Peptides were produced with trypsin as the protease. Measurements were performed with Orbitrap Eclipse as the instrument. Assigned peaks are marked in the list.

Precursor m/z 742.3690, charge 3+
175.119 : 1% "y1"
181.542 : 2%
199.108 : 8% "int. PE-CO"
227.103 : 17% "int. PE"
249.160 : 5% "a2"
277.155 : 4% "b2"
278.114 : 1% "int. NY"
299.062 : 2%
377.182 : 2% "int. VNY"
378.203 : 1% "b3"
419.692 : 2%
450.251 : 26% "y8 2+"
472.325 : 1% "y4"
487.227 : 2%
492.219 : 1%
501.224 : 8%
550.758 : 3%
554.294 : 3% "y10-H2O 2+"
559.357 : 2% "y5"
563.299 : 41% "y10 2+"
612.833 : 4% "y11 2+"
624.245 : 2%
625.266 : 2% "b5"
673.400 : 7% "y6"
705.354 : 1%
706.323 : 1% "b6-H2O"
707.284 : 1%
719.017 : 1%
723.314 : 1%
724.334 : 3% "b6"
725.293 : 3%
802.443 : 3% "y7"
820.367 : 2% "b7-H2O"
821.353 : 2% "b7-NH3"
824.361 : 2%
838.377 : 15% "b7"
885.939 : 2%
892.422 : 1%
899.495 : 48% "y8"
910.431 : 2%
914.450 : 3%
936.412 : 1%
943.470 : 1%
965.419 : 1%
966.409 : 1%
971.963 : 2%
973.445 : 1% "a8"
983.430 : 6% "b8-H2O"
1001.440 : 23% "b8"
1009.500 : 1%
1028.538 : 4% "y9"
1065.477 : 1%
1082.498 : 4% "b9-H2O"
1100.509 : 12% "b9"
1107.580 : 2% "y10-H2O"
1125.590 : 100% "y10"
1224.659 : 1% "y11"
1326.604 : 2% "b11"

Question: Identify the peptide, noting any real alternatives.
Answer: YLTSC[Carbamidomethyl]VNYVPEPENSALLR
Chance of being right: 99%
Could also be: nothing close